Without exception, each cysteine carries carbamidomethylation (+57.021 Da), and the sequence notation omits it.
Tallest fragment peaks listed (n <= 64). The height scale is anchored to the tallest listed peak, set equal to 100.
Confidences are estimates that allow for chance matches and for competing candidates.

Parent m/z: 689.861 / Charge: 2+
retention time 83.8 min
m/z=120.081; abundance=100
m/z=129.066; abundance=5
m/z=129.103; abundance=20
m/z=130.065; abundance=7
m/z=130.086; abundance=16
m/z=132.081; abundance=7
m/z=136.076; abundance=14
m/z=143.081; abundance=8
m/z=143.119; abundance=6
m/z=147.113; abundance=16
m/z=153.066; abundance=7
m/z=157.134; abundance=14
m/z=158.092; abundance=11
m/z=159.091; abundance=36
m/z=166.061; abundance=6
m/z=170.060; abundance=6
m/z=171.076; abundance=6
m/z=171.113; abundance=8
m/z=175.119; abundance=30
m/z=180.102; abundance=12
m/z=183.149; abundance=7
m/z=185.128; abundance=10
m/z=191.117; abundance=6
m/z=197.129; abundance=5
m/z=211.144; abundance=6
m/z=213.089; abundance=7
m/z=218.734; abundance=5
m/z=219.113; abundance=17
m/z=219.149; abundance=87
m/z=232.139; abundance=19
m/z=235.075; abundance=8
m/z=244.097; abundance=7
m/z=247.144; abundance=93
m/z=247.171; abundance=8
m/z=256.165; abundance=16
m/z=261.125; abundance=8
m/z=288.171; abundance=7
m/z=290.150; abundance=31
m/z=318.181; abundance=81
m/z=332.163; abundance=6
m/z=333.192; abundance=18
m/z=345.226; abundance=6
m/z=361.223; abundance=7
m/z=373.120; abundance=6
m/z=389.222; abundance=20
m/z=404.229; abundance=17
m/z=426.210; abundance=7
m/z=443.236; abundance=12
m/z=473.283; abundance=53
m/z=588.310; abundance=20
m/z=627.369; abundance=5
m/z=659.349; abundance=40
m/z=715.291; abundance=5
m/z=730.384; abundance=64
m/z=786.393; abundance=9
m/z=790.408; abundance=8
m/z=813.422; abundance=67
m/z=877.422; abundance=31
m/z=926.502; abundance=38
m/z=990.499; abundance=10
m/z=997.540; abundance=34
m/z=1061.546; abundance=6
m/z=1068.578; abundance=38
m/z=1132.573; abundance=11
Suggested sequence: VFAAIM[Oxidation]AADQLGR
Match confidence: 99%
Modified residues: oxidation on M6
Cleavages seen: 11 of 12
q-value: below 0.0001
Organism: Proteus mirabilis
Order not fixed by the main ion series: V1-F2
Identified fragments: [(175.12, "y(1)"), (232.14, "y(2)"), (345.23, "y(3)"), (473.28, "y(4)"), (588.31, "y(5)"), (659.35, "y(6)"), (730.38, "y(7)"), (877.42, "y(8)"), (990.50, "y(9)"), (1061.55, "y(10)"), (1132.57, "y(11)"), (247.14, "b(2)"), (318.18, "b(3)"), (389.22, "b(4)"), (158.09, "y(1)-NH3"), (813.42, "y(8)-CH4SO"), (926.50, "y(9)-CH4SO"), (997.54, "y(10)-CH4SO"), (1068.58, "y(11)-CH4SO"), (219.15, "a(2)"), (361.22, "a(4)"), (143.08, "int(AA)"), (143.12, "int(LG-CO)"), (157.13, "int(AI-CO)"), (171.11, "int(LG)"), (185.13, "int(AI)"), (191.12, "int(FA-CO)"), (219.11, "int(FA)"), (256.17, "int(AAI)"), (261.13, "int(IM[Oxidation])"), (290.15, "int(FAA)"), (332.16, "int(AIM[Oxidation])"), (120.08, "immonium F")]

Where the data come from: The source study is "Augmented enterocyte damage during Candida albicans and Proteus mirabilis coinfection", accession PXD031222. Species in the dataset: Candida albicans and Proteus mirabilis HI4320. Conditions of this sample: strain: HI4320; medium: KBM cell culture medium; treatment: none (unconditioned medium); time: 5 h. Proteolytic enzyme: trypsin. MS/MS acquired on Q Exactive HF.